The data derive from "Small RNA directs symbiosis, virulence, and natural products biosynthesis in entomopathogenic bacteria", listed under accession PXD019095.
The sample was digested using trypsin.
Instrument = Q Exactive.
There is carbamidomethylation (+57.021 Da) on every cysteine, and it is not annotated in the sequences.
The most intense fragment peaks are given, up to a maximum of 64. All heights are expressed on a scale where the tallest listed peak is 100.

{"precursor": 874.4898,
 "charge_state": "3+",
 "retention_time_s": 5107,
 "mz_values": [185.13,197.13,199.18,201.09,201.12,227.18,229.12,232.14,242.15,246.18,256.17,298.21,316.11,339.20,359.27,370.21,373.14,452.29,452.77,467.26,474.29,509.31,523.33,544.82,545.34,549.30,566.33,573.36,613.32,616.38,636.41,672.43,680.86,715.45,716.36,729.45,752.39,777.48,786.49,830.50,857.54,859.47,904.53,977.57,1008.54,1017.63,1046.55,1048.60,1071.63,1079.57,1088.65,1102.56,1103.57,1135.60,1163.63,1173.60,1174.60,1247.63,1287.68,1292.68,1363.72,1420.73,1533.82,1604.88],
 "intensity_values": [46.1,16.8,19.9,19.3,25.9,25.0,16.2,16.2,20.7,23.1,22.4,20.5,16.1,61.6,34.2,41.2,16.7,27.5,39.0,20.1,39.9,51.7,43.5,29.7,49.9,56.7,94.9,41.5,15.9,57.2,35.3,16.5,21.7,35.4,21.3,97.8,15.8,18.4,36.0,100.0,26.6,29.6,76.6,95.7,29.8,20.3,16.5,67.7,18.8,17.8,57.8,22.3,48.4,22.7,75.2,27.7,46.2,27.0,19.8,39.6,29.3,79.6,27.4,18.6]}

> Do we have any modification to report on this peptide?
No modification to report.

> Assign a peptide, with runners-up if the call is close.
1. LAANPVPLQLAIGAEDAFTGVVDLVK: 99%

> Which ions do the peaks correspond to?
830.50	y8+
729.45	y7+
977.57	y9+
566.33	b6+
1420.73	y14+
904.53	b9+
1163.63	y11+
1048.60	y10+
339.20	internal-PLQ
1088.65	b11+
549.30	b6-NH3+
185.13	b2+
523.33	internal-PLQLA
573.36	y5+
370.21	b4+
474.29	y4+
1292.68	y12+
636.41	internal-PLQLAI
359.27	y3+
859.47	y17++
1363.72	y13+
452.29	internal-PLQL
1533.82	y15+
201.12	internal-DL-CO
246.18	y2+
256.17	b3+
242.15	internal-LQ
298.21	internal-LAI
467.26	b5+
201.09	internal-AE
1071.63	b11-NH3+
197.13	internal-PV
373.14	internal-GAED
672.43	y6+
229.12	internal-DL
316.11	internal-AED

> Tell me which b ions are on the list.
b2, b3, b4, b5, b6, b9 and b11.